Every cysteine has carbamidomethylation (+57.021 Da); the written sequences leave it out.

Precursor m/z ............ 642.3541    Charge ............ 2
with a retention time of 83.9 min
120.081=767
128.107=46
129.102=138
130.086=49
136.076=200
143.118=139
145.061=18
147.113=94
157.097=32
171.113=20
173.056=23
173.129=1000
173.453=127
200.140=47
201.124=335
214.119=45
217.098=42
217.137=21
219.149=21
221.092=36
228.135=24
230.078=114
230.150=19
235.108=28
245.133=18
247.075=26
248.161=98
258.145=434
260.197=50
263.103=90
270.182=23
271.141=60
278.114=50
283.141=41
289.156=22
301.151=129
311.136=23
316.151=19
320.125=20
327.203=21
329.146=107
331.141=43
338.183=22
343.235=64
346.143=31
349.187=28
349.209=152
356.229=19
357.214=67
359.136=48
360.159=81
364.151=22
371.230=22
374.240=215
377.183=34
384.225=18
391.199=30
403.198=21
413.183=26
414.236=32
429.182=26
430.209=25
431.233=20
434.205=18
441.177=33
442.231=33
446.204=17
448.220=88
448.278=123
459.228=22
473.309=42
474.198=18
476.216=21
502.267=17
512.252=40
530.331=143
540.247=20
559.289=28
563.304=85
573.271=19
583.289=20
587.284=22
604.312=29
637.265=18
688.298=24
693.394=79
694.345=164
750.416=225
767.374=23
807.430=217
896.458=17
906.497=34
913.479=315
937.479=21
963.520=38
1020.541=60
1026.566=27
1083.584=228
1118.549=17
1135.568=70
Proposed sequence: TVGIYGYGVNLK (almost certain)
Formula: C60H94N14O17
Monoisotopic mass: 1282.6921 Da
From protein: Fusobacterium outer membrane protein family (HMPREF0397_1154, D5RD69)
Residues: 1103-1114
Organism: Fusobacterium nucleatum
Precursor neutral mass: 1282.694 Da
Annotated peaks:
147.11	y1
260.20	y2
374.24	y3
473.31	y4
530.33	y5
693.39	y6
750.42	y7
913.48	y8
1026.57	y9
1083.58	y10
201.12	b2
258.15	b3
371.23	b4
129.10	y1-H2O
130.09	y1-NH3
356.23	y3-H2O
357.21	y3-NH3
896.46	y8-NH3
173.13	a2
230.15	a3
343.24	a4
143.12	internal-GI-CO
157.10	internal-VG
171.11	internal-GI
200.14	internal-NL-CO
214.12	internal-VN
221.09	internal-YG
228.14	internal-NL
270.18	internal-VGI
271.14	internal-GVN
278.11	internal-GYG
327.20	internal-VNL
377.18	internal-GYGV
384.23	internal-GVNL
391.20	internal-GIYG
434.21	internal-YGVN
441.18	internal-YGYG
136.08	imm Y

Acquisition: Sample origin: Fusobacterium nucleatum subsp. nucleatum ATCC 23726. Sample details: strain: ATCC 23726; material: cells; genome: NZ_CP028109.1. Cleavage enzyme: trypsin. Which instrument and fragmentation? Orbitrap Fusion and HCD.